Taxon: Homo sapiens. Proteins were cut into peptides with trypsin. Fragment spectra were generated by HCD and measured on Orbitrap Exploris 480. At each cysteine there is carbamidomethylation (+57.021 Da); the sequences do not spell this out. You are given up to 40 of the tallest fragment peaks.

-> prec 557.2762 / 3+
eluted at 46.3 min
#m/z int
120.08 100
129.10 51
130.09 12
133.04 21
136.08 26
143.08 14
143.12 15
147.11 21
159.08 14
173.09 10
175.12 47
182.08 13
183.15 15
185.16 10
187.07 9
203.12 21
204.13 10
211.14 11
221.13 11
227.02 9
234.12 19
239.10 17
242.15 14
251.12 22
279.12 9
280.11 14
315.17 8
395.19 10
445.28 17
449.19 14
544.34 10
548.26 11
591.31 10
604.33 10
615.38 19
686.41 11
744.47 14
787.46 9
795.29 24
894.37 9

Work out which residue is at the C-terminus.
Lysine, symbol K.

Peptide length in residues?
16 amino acid residues.

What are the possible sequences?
{"FMETADSTTAAVLQGK": "99%"}

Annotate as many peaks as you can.
120.08 immonium F | 129.10 y1-H2O+ | 130.09 y1-NH3+ | 147.11 y1+ | 204.13 y2+ | 242.15 int(AAV) | 251.12 a2+ | 279.12 b2+ | 315.17 y3-NH3+ | 445.28 y4+ | 544.34 y5+ | 615.38 y6+ | 686.41 y7+

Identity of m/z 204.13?
m/z 204.13: y2+, the last 2 residues (GK), charge 1+.

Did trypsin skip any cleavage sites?
None present.

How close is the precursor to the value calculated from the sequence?
With a calculated m/z of 557.2749, the error comes to +2.3 ppm.

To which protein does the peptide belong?
Microtubule-actin cross-linking factor 1, isoforms 1/2/3/4/5 (MACF1, Q9UPN3), residues 4179 to 4194.